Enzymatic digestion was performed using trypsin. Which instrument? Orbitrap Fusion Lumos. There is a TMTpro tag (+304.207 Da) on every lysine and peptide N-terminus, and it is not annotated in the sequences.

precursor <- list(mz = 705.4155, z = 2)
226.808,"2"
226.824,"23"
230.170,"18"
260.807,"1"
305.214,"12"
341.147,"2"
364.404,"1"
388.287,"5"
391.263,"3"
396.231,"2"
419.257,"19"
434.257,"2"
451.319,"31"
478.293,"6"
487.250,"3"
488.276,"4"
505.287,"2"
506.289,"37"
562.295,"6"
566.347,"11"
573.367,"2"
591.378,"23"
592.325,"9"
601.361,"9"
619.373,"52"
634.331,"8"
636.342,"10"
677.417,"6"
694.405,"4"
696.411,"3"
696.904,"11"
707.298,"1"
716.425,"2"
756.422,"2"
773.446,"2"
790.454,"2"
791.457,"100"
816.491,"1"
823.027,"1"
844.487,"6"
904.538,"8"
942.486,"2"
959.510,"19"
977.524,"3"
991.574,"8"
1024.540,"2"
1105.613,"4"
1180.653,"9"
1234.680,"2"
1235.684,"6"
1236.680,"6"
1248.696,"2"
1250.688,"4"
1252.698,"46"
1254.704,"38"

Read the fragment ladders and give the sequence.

For precursor m/z 705.4155 and charge 2+: neutral mass 1408.816 Da.

y series read C-terminus first; origin at water plus a proton (19.018):
y1 451.319: +432.301 = K(+304.21)
y2 566.347: +115.028 = D
y3 694.405: +128.058 = Q
y4 791.457: +97.052 = P
y5 904.538: +113.081 = L/I
y6 991.574: +87.036 = S
Whole peptide (MH+) minus the last y ion: 418.25 = N with the terminal +304.21

Start at 1.007 (a proton) and follow the b series from the N-terminus:
b1 419.257: +418.250 = N with the terminal +304.21
b2 506.289: +87.032 = S
b3 619.373: +113.084 = L/I
b4 716.425: +97.052 = P
b5 844.487: +128.062 = Q
b6 959.510: +115.023 = D
Remaining mass between the last b ion and MH+ - H2O: 432.30 = K(+304.21)

The peptide comes out as NSLPQDK, calculated mass 1408.817 Da. These steps cannot tell L from I.

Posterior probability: 99%
Peak identities: 791.46 (y4), 619.37 (b3), 506.29 (b2), 451.32 (y1), 591.38 (a3), 959.51 (b6), 419.26 (b1), 305.21 (tag ion), 566.35 (y2), 696.90 (precursor-NH3 2+), 601.36 (b3-H2O), 991.57 (y6), 904.54 (y5), 478.29 (a2), 844.49 (b5), 488.28 (b2-H2O), 694.41 (y3), 696.41 (precursor-H2O 2+), 391.26 (a1), 773.45 (y4-H2O), 716.43 (b4), 396.23 (y4 2+), 942.49 (b6-NH3), 341.15 (internal PQD), 816.49 (a5)